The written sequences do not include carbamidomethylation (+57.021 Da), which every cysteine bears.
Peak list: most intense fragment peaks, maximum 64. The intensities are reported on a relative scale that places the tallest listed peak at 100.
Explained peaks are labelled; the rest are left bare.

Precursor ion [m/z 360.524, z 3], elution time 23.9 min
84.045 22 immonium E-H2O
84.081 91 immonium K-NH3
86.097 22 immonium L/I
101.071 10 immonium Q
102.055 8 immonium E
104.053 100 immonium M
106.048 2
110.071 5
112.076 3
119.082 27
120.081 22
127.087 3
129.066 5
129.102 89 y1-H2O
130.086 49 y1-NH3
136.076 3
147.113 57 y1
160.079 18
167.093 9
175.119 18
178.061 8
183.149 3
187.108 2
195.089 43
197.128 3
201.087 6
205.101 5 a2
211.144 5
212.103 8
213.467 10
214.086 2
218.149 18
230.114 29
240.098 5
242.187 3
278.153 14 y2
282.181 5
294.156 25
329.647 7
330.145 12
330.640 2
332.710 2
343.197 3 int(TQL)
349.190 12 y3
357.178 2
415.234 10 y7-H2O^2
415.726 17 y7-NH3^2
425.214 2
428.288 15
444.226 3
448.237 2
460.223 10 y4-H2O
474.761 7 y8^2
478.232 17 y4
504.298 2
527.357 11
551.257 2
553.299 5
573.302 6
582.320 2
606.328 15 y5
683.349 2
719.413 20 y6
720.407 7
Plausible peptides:
- MTQLKEAMK (prob. 0.99)
Modified residues: none; Formula: C45H82N12O14S2; Calculated mass: 1078.5515 Da; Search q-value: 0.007

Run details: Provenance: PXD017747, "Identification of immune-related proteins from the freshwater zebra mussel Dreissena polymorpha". In terms of species, the sample is from Dreissena polymorpha. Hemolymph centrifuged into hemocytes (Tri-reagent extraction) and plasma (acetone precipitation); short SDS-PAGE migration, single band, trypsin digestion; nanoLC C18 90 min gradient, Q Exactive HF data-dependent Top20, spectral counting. The peptides result from digestion with trypsin. Run on Q Exactive HF.